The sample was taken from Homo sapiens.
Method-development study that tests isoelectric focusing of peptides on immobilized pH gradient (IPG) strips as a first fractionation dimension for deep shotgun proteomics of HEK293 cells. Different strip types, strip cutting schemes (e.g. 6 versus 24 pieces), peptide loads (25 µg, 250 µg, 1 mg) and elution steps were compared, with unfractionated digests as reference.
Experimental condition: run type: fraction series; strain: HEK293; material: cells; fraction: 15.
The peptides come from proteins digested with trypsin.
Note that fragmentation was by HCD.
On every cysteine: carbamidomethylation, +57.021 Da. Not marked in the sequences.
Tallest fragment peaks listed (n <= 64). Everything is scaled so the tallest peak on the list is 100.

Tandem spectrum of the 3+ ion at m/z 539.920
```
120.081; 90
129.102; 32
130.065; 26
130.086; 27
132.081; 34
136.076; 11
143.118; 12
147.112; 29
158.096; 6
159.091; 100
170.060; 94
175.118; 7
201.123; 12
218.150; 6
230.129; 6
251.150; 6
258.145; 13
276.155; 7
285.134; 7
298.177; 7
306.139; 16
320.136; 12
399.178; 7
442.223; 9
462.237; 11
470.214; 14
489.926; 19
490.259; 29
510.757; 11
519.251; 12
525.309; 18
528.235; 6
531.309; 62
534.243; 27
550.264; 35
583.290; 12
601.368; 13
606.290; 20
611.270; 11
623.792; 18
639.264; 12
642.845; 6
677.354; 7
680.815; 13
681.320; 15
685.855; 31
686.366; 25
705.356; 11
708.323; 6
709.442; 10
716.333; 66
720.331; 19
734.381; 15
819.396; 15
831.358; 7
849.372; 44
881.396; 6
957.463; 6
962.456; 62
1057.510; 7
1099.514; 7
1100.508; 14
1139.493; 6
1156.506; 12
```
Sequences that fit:
1) WANFHLENSGWQ(+0.98)K - very strong
Bonds covered: 12 of 12
From protein: Plastin-3 (PLS3, P13797)
Position in protein: 276-288
Observed mass: 1616.738 Da
Marked peaks:
147.112,y1+
276.155,y2+
462.237,y3+
519.251,y4+
606.290,y5+
720.331,y6+
849.372,y7+
962.456,y8+
550.264,y9++
623.792,y10++
680.815,y11++
716.333,y12++
1099.514,b9+
1156.506,b10+
129.102,y1-H2O+
130.086,y1-NH3+
258.145,y2-H2O+
831.358,y7-H2O+
639.264,b5-NH3+
320.136,b5-NH3++
881.396,b7-NH3+
1139.493,b10-NH3+
230.129,a2+
534.243,prec-NH3+++
251.150,internal-HL
285.134,internal-FH
399.178,internal-NFH
470.214,internal-ANFH
120.081,immonium F
159.091,immonium W
681.320,y11++ 13C